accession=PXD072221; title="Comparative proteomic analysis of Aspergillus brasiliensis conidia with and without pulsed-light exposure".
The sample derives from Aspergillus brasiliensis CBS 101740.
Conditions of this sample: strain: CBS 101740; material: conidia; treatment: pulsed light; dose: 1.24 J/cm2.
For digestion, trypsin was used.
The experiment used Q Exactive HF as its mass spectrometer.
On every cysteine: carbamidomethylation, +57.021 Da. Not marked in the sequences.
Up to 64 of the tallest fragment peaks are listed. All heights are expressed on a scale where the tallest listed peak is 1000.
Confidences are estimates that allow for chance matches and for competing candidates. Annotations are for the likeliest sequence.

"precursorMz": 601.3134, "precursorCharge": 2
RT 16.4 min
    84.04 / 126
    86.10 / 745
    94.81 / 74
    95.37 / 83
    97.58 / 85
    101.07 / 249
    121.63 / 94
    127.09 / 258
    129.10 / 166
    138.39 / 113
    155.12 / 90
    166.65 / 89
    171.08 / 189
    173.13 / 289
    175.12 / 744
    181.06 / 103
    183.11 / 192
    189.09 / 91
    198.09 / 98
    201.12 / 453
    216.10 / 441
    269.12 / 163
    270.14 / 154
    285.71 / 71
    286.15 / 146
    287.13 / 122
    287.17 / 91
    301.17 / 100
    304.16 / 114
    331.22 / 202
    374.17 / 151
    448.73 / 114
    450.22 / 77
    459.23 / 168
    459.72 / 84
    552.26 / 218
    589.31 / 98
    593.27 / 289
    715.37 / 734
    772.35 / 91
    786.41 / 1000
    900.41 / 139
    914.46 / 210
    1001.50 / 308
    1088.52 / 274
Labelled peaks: 175.12 (y1), 304.16 (y2), 301.17 (y5++), 715.37 (y6), 786.41 (y7), 914.46 (y8), 1001.50 (y9), 1088.52 (y10), 201.12 (b2), 286.15 (y2-H2O), 287.13 (y2-NH3), 448.73 (y8-H2O++), 183.11 (b2-H2O), 270.14 (b3-H2O), 173.13 (a2), 198.09 (internal SQ-H2O), 216.10 (internal SQ), 374.17 (internal SSQA), 84.04 (imm E-H2O), 86.10 (imm L/I), 101.07 (imm Q)
Plausible peptides: {"LSSQANPSIER": 0.99}
Chemical formula: C49H84N16O19; Monoisotopic mass: 1200.6099 Da; Share of listed intensity explained: 68%; Cleavages seen: 8 of 10; Organism: Aspergillus brasiliensis